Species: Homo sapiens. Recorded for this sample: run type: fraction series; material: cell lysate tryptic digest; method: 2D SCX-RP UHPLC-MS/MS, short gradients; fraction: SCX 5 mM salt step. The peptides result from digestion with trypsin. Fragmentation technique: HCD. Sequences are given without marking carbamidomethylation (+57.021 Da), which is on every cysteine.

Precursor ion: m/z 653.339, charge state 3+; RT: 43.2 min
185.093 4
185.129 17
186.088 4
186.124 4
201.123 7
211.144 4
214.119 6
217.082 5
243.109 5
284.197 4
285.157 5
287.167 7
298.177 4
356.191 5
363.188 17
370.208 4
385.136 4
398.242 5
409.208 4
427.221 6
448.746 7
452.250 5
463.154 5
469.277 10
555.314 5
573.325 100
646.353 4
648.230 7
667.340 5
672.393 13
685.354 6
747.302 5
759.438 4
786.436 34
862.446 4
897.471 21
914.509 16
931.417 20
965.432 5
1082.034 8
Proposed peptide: AIVNASEMDIQNVPLSEK, firm, 99%
Modified residues: none | Formula: C83H140N22O30S | Share of listed intensity explained: 82% | Bond coverage: 10 of 17 | Source protein: Protein Mis18-beta (OIP5, O43482) | Residues: 178-195
Peak annotations:
185.093 4 none
185.129 17 b(2)
186.088 4 int. NA
186.124 4 int. VN-CO
201.123 7 int. LS
211.144 4 int. PL
214.119 6 int. VN
217.082 5 int. SE
243.109 5 int. QN
284.197 4 b(3)
285.157 5 int. VNA
287.167 7 y(5)++
298.177 4 int. PLS
356.191 5 int. IQN
363.188 17 y(3)
370.208 4 none
385.136 4 none
398.242 5 b(4)
409.208 4 none
427.221 6 int. PLSE
448.746 7 y(8)-H2O++
452.250 5 b(5)-NH3
463.154 5 none
469.277 10 b(5)
555.314 5 y(5)-H2O
573.325 100 y(5)
646.353 4 none
648.230 7 none
667.340 5 b(7)-H2O
672.393 13 y(6)
685.354 6 b(7)
747.302 5 none
759.438 4 none
786.436 34 y(7)
862.446 4 none
897.471 21 y(8)-NH3
914.509 16 none
931.417 20 b(9)
965.432 5 none
1082.034 8 none